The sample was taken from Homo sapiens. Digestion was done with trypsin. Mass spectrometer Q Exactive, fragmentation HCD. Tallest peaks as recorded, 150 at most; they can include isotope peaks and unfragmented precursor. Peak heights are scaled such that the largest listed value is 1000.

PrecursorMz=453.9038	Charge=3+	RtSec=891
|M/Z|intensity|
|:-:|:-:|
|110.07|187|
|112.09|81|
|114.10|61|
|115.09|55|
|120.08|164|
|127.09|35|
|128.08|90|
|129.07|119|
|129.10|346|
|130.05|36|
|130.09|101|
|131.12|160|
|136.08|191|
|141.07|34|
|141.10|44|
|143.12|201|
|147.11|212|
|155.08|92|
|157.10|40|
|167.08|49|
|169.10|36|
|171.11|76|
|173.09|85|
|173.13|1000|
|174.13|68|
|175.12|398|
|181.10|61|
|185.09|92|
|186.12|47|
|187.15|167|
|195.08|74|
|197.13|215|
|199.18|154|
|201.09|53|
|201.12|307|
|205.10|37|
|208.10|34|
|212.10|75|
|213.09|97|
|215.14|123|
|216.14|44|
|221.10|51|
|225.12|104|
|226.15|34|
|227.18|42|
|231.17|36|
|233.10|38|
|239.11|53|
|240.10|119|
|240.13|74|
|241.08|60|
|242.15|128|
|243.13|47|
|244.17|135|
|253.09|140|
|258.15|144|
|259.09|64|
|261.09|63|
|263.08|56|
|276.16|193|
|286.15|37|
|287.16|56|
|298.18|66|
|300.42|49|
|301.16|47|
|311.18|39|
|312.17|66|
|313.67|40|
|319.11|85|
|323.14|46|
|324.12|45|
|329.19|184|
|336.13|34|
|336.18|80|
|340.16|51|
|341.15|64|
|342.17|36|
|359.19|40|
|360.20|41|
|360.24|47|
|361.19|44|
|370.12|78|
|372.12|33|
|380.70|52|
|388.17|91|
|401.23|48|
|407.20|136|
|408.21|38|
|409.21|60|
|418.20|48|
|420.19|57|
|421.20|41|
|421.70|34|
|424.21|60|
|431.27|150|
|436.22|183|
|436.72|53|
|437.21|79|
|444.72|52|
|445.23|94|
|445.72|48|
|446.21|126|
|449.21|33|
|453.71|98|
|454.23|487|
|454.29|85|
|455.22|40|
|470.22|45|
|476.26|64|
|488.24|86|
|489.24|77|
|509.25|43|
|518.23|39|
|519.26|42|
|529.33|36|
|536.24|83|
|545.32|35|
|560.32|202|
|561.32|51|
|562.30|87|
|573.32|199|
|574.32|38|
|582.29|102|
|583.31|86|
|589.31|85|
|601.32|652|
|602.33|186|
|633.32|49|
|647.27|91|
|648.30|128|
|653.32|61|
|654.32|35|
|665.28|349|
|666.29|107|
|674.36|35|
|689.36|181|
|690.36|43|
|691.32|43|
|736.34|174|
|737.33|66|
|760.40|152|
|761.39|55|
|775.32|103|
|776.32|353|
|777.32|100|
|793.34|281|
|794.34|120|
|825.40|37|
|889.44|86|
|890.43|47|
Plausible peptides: {"QQTLEAEEAK(+57.02)R": "fairly confident, 90%"}
Modifications: carbamidomethylation on K10; Molecular formula: C55H94N18O22; Mass error: +7.8 ppm; Share of listed intensity explained: 15%; From protein: Drebrin (DBN1, Q16643); Location: 239-249; Observed mass: 1358.690 Da
Peak annotations: 175.12 y1, 360.24 y2, 431.27 y3, 216.14 y3^2, 560.32 y4, 689.36 y5, 760.40 y6, 380.70 y6^2, 889.44 y7, 445.23 y7^2, 336.18 y5-H2O^2, 436.22 y7-H2O^2, 239.11 b2-H2O, 240.10 b2-NH3, 340.16 b3-H2O, 341.15 b3-NH3, 582.29 b5-H2O, 653.32 b6-H2O, 112.09 imm. R-NH3, 436.72 y7-H2O^2 M+1, 561.32 y4 M+1, 654.32 b6-H2O M+1, 690.36 y5 M+1